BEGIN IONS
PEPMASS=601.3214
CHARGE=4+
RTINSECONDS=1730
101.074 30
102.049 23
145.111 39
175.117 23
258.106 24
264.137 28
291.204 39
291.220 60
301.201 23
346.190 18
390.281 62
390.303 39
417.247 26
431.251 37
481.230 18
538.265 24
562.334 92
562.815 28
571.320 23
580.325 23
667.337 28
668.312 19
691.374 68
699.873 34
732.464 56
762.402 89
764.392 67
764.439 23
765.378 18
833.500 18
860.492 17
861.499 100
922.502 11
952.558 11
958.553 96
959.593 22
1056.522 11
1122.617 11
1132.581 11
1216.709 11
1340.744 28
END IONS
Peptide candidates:
#1 [iTRAQ4plex]-K[iTRAQ4plex]VSEEPPSQAGEIAEGDVK[iTRAQ4plex] (99%)
PTMs: an iTRAQ 4-plex tag on the N-terminus, an iTRAQ 4-plex tag on K1 and an iTRAQ 4-plex tag on K19; Chemical formula: C95[13C]9H172N25[15N]3O36; Mass error: -5.7 ppm; Share of listed intensity explained: 57%; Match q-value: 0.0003; Observed mass: 2401.256 Da
Peak annotations: 291.220 y1, 390.281 y2, 562.334 y4, 691.374 y5, 346.190 y5(2+), 762.402 y6, 1132.581 y10, 861.499 b5, 431.251 b5(2+), 958.553 b6, 699.873 b11(2+), 764.392 b12(2+), 1056.522 b18(2+), 562.815 b8-18(2+), 833.500 a5, 258.106 int. AGE

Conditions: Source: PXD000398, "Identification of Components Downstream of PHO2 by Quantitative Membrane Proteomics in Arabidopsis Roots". The sample comes from Arabidopsis thaliana. Recorded for this sample: material: root; fraction: SCX fraction 48. The digest was prepared with trypsin. The mass spectrometer was TripleTOF 5600.